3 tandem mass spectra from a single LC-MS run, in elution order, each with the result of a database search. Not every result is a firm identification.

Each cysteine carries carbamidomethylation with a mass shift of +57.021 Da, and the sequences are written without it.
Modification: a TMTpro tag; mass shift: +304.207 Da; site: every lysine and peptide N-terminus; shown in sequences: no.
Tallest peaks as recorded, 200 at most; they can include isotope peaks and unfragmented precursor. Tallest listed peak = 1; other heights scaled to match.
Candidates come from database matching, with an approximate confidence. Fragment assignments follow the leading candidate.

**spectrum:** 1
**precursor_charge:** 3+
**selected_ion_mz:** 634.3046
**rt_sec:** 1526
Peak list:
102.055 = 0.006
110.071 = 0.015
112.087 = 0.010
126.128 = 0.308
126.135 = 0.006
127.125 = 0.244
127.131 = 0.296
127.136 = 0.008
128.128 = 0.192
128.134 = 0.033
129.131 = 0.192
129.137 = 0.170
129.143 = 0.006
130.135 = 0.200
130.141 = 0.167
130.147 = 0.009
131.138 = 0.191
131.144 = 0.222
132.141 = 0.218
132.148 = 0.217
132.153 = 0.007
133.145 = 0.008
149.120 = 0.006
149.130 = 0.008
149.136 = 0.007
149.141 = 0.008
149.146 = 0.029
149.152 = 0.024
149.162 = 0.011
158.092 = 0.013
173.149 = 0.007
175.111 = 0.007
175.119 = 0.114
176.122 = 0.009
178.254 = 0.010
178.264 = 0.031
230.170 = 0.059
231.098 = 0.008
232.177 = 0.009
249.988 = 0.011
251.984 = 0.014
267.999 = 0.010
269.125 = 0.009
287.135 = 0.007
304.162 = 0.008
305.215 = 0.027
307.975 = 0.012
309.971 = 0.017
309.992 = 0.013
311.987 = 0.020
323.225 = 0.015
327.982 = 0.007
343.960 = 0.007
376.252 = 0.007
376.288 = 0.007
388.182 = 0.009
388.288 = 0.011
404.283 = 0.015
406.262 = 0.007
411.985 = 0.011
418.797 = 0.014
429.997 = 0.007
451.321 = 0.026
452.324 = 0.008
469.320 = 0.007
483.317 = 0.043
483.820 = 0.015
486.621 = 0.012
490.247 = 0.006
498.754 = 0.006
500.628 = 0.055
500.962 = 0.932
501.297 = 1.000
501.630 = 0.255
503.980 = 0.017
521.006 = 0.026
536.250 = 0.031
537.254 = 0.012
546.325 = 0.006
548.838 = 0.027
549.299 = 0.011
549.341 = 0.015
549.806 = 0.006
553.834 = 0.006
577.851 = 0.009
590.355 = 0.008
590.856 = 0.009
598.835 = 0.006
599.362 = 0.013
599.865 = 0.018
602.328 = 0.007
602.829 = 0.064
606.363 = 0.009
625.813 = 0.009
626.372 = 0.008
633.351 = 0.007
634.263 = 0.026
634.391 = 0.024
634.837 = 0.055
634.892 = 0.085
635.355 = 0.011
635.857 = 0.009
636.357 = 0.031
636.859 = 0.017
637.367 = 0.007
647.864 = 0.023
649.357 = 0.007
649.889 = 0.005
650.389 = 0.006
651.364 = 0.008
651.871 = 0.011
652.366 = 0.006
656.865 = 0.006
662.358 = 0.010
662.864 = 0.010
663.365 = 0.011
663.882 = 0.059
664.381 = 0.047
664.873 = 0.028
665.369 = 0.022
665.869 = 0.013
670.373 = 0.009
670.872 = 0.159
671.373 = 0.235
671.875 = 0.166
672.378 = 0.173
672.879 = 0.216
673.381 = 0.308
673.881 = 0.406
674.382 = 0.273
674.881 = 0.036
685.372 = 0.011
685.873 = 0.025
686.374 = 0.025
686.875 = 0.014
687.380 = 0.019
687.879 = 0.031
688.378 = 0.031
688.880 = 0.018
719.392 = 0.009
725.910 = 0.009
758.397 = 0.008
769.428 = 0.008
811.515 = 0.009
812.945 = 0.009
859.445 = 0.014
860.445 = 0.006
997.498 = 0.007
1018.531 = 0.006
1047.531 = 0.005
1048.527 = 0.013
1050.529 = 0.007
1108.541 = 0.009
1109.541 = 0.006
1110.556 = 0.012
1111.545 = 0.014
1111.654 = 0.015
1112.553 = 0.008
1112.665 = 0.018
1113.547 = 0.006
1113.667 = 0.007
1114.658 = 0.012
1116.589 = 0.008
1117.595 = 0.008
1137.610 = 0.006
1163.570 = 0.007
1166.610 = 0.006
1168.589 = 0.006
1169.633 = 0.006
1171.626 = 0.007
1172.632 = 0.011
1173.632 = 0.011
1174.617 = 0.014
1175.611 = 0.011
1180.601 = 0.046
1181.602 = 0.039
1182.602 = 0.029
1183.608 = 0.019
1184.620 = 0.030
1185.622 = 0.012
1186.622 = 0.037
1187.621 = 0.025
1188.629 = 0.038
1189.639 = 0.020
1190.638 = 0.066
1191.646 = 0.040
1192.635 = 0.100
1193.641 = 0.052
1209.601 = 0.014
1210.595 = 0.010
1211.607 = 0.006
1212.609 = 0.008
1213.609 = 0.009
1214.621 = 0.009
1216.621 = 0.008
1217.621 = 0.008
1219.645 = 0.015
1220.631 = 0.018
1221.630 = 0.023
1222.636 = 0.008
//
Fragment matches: -
Top hit: no reliable match
Observed mass: 1899.892 Da

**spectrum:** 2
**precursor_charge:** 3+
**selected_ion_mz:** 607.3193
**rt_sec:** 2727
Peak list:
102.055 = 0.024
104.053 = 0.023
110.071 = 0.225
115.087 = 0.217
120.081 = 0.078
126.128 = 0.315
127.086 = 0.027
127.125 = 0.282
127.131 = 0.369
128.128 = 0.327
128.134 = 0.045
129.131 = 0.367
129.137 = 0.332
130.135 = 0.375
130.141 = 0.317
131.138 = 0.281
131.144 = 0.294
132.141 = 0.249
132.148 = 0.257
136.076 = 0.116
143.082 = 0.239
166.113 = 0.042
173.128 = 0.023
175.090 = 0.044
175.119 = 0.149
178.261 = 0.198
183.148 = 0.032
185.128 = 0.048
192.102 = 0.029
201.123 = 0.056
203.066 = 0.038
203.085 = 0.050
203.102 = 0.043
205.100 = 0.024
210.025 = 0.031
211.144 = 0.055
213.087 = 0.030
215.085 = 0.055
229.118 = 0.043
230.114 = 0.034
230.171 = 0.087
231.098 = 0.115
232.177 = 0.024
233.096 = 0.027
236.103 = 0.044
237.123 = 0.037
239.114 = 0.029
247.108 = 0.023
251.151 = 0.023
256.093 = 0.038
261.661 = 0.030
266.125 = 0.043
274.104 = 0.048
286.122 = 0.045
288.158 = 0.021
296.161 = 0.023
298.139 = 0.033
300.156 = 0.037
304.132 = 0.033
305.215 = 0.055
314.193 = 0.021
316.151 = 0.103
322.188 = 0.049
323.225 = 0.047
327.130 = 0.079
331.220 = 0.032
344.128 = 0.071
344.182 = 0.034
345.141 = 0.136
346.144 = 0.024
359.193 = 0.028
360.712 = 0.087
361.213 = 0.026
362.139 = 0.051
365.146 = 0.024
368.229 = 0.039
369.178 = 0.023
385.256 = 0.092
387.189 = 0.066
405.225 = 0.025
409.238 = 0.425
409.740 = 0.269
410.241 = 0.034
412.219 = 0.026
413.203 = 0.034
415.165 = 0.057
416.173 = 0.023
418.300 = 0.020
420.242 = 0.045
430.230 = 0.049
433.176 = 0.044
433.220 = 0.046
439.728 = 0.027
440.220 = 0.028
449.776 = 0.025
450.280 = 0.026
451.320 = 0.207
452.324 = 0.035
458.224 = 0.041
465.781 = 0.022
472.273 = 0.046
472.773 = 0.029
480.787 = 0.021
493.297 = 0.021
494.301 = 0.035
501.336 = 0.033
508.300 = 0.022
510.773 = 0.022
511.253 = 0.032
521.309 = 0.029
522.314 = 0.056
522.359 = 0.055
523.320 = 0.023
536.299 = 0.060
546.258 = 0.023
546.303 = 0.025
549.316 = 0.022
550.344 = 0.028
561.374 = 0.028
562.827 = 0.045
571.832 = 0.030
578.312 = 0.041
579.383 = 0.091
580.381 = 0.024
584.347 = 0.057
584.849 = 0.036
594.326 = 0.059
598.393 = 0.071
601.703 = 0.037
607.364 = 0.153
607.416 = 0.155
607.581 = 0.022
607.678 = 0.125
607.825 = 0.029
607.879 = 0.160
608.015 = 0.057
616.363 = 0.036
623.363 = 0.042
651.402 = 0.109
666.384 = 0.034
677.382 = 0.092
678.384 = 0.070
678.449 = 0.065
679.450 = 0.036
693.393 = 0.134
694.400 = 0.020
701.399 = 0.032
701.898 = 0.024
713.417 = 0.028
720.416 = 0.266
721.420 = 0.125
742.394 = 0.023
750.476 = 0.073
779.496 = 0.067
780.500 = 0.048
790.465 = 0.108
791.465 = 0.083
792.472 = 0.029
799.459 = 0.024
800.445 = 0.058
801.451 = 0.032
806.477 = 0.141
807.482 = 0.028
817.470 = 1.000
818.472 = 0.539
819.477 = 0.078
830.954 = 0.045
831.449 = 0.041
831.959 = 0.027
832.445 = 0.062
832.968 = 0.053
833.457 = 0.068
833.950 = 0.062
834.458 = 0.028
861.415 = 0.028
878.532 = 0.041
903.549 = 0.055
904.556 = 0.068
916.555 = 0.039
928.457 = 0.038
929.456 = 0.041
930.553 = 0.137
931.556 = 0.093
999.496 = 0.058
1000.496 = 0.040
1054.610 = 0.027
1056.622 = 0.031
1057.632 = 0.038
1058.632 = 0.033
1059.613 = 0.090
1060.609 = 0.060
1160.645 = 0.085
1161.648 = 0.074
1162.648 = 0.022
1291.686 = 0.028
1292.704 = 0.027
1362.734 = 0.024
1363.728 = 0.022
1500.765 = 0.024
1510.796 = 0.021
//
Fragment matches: -
Top hit: none found
Observed mass: 1818.936 Da

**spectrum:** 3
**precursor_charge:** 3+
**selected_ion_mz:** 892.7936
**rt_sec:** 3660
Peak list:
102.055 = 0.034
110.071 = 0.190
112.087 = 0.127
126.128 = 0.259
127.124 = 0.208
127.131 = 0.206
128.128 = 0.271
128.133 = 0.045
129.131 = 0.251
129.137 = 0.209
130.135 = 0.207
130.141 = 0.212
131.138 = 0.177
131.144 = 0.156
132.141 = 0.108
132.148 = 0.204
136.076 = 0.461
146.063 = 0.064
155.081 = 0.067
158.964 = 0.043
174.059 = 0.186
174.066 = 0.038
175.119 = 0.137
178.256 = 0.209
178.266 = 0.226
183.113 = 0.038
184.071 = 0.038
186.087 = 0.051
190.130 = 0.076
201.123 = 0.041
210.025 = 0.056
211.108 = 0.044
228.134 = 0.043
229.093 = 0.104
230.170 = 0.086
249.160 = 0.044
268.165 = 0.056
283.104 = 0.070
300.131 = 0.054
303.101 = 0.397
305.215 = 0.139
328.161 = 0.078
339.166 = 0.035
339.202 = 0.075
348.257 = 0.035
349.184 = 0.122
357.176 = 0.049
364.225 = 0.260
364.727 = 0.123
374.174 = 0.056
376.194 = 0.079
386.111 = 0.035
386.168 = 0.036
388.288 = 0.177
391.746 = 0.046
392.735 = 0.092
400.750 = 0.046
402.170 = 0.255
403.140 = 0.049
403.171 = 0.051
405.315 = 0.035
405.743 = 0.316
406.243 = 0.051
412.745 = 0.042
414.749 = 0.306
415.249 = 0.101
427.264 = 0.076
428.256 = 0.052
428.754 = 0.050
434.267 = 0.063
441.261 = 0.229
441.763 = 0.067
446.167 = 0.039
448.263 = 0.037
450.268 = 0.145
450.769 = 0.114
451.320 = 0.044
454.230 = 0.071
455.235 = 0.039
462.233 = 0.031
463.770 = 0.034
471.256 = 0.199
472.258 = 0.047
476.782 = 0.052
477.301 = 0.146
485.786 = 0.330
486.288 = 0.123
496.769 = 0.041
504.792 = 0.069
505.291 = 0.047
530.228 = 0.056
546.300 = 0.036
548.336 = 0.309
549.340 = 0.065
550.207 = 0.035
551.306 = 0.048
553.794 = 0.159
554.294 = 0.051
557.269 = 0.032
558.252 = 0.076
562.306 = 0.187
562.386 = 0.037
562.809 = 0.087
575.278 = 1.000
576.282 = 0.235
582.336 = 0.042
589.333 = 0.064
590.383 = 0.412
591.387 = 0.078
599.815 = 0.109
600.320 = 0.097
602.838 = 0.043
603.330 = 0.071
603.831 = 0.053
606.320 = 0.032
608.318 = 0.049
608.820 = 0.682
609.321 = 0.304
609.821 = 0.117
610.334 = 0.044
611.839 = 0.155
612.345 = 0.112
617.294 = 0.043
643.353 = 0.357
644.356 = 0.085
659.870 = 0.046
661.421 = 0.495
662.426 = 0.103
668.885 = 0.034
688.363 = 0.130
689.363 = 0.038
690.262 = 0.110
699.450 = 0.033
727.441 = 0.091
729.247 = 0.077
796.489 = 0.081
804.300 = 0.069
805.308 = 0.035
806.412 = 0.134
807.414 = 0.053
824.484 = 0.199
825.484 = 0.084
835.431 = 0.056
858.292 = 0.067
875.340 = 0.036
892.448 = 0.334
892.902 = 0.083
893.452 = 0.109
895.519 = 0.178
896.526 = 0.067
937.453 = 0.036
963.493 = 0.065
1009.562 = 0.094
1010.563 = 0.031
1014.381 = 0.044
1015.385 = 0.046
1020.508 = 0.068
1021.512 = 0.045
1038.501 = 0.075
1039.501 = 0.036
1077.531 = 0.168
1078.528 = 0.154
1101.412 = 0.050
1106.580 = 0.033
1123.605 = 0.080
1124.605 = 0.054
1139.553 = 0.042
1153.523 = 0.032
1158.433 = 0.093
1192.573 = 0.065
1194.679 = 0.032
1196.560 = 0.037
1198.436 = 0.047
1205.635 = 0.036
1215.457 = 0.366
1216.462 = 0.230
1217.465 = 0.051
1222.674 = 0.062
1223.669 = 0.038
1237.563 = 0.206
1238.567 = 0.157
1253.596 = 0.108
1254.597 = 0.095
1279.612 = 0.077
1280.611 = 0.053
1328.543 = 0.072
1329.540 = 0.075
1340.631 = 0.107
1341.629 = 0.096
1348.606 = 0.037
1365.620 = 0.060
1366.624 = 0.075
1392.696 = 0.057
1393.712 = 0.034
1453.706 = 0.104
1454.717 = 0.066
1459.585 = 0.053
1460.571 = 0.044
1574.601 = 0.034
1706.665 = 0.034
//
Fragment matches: -
Top hit: unknown
Observed mass: 2675.359 Da

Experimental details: Taxonomy: Mus musculus. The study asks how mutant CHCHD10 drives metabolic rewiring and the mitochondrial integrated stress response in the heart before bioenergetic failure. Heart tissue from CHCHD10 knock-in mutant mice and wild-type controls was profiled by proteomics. Sample conditions: material: heart. Cleaved with trypsin. The spectra come from Orbitrap Fusion Lumos, and fragmentation was by HCD.